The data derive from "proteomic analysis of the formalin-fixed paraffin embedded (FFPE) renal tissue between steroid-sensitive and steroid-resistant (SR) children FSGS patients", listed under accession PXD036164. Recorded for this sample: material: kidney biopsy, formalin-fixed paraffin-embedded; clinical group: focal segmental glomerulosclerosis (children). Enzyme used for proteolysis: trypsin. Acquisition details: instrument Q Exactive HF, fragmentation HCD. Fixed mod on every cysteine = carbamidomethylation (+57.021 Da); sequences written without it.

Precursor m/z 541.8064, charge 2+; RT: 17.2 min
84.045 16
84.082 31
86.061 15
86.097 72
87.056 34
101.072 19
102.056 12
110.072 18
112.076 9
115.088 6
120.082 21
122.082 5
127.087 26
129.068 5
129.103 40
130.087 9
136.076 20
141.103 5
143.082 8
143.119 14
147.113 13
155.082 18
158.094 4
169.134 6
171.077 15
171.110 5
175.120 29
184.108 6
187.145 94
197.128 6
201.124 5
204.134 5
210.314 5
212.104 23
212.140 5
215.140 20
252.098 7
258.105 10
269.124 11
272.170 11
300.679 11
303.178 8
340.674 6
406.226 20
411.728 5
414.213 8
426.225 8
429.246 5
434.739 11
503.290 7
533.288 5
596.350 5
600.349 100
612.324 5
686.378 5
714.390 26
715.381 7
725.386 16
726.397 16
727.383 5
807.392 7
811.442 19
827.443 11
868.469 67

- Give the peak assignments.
  imm Q-NH3 = 84.045, imm L/I = 86.097, imm N = 87.056, imm Q = 101.072, internal GP-CO = 127.087, internal GP = 155.082, y1-NH3 = 158.094, y1 = 175.120, internal PN-CO = 184.108, a2 = 187.145, b2-H2O = 197.128, internal TV = 201.124, internal PN = 212.104, b2 = 215.140, internal GPN = 269.124, y5++ = 300.679, y2 = 303.178, y7++ = 406.226, y8-NH3++ = 426.225, y8++ = 434.739, y4 = 503.290, p-NH3++ = 533.288, y5 = 600.349, y6 = 714.390, y7 = 811.442, y8 = 868.469

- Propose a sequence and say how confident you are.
  * TLGPNPTVQR	99%